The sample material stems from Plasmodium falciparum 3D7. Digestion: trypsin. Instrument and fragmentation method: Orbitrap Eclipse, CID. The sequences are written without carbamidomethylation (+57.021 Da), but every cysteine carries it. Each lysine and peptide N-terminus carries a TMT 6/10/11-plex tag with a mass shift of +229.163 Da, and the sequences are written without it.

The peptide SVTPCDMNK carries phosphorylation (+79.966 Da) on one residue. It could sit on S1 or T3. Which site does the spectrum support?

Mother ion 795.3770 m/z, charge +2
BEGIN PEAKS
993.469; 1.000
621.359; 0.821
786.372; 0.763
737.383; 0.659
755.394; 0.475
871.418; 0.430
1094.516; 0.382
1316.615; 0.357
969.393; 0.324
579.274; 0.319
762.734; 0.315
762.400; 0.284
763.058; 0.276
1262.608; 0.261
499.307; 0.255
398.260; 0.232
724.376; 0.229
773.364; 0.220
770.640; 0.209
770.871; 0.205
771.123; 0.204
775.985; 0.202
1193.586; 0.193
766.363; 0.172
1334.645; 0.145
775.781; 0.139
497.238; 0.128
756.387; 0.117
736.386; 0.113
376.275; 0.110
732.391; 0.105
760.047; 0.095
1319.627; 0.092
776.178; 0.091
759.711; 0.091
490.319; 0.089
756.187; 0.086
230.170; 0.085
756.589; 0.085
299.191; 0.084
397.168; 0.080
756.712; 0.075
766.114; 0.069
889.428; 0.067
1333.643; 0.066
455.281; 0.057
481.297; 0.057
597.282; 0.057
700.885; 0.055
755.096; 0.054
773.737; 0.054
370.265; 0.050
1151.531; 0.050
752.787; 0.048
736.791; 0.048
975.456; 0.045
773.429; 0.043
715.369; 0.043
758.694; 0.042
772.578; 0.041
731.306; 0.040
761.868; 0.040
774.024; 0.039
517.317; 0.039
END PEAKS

The modified site is S1, giving S[+79.9663]VTPCDMNK. Checked against b1 at 397.168, y7 at 1094.516 and y8 at 1193.586: S1 fits, no fit for T3.

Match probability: 99%
Fragment matches:
230.170	cleaved tag
376.275	y1
397.168	b1
398.260	b2-H3PO4
490.319	y2
497.238	y6²⁺
499.307	b3-H3PO4
579.274	b3-H2O
597.282	b3
621.359	y3
736.386	y4
756.387	b5-H3PO4
786.372	precursor-H2O²⁺
871.418	b6-H3PO4
969.393	b6
975.456	y6-H2O
993.469	y6
1094.516	y7
1193.586	y8